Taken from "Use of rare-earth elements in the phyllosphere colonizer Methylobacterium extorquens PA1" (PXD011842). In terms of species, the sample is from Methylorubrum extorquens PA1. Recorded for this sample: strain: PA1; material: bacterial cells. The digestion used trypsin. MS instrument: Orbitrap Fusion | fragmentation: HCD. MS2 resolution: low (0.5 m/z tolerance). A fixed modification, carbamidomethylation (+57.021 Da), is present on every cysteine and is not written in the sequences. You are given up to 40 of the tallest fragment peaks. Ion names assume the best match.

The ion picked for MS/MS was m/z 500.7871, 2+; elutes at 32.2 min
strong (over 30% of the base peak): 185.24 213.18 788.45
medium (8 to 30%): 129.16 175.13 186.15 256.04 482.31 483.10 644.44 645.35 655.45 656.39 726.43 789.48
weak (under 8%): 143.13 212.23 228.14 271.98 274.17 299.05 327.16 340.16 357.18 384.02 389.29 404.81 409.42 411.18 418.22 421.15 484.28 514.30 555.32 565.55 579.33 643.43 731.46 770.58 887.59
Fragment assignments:
418.22	y4
274.17	y5²⁺
644.44	y6
731.46	y7
788.45	y8
887.59	y9
213.18	b2
357.18	b4
129.16	y1-H2O
770.58	y8-H2O
185.24	a2
555.32	a6
645.35	y6 isotope
789.48	y8 isotope
Top hit: LVGSPELASK [99%]
Modified residues: none; Formula: C44H77N11O15; Theoretical neutral mass: 999.5601 Da; Mass error: -0.4 ppm; Intensity explained: 61%; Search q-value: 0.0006; Protein match: Phosphoribosylformylglycinamidine synthase subunit PurL (purL, A0AAX3WEU2); Location: 407-416; Taxon: Methylorubrum extorquens; Neutral mass: 999.560 Da; Residues whose order the peaks leave open: L7-K10